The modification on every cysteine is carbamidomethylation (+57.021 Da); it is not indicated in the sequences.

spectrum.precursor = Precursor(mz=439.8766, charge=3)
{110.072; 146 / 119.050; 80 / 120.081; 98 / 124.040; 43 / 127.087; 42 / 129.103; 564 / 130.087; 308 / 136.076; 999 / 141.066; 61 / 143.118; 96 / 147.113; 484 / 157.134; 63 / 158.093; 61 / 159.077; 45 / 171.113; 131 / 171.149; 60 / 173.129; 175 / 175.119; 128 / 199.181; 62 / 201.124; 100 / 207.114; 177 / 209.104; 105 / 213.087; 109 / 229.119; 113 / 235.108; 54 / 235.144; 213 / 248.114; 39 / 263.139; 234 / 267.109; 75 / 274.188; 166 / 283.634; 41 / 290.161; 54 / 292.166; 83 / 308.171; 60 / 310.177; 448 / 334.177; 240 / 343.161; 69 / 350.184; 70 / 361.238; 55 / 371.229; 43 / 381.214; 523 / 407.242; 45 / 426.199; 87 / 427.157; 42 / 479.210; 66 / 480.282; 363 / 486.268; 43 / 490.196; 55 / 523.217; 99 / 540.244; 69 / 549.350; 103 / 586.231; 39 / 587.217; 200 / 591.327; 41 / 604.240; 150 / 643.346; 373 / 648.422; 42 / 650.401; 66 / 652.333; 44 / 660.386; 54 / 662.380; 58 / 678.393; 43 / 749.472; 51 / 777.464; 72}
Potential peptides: {"IGDGM(ox)NAYVAYK": "99%"}
PTMs: oxidation on M5; Chemical formula: C58H88N14O19S; Calculated monoisotopic mass: 1316.6071 Da; Precursor error: +0.7 ppm; Explained intensity: 67%; Bond coverage: 9 of 11; Species: Homo sapiens; Neutral mass: 1316.608 Da
Fragment assignments:
m/z 147.113: y1
m/z 310.177: y2
m/z 381.214: y3
m/z 480.282: y4
m/z 643.346: y5
m/z 171.113: b2
m/z 343.161: b4
m/z 490.196: b5
m/z 604.240: b6
m/z 129.103: y1-H2O
m/z 130.087: y1-NH3
m/z 292.166: y2-H2O
m/z 426.199: b5-CH4SO
m/z 540.244: b6-CH4SO
m/z 586.231: b6-H2O
m/z 587.217: b6-NH3
m/z 143.118: a2
m/z 207.114: internal AY-CO
m/z 235.108: internal AY
m/z 235.144: internal YV-CO
m/z 263.139: internal YV
m/z 334.177: internal AYV
m/z 136.076: imm(Y)

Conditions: Sampled organism(s): Homo sapiens. Digest: trypsin. Fragmentation = HCD.